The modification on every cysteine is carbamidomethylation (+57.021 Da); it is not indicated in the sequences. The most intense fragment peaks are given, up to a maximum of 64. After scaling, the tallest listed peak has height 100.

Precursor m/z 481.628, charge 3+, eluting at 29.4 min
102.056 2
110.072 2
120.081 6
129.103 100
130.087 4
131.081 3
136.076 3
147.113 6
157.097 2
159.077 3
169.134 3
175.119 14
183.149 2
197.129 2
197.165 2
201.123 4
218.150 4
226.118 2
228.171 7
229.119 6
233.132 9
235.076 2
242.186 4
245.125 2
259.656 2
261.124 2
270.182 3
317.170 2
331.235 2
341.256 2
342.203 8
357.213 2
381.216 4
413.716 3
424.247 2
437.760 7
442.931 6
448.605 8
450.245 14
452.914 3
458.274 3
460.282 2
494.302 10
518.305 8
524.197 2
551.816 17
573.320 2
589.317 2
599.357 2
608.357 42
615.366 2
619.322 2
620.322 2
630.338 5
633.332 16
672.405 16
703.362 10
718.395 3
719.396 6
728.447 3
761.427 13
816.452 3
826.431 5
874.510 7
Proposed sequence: VKIDILKDSQKR, 99%
Modifications: none
Chemical formula: C63H115N19O19
Protein's organism: Ectocarpus siliculosus
Order taken from the database: S9-K11
Annotation: 175.12 = y1, 228.17 = b2, 259.66 = y4^2+, 317.17 = y5^2+, 341.26 = b3, 342.20 = internal IDI, 357.21 = internal KID, 381.22 = y6^2+, 437.76 = y7^2+, 448.61 = y11^3+, 494.30 = y8^2+, 518.31 = y4, 551.82 = y9^2+, 599.36 = y10-H2O^2+, 608.36 = y10^2+, 633.33 = y5, 672.41 = y11^2+, 761.43 = y6, 874.51 = y7

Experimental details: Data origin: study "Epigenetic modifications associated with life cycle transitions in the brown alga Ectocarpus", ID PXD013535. Sample: Ectocarpus siliculosus. Sample details: strain: Ec32; material: histones from isolated nuclei; extract: acid-extracted histones, SDS-PAGE gel band, protease digest. Enzyme used for proteolysis: trypsin. Fragment spectra were generated by HCD and measured on Q Exactive HF-X.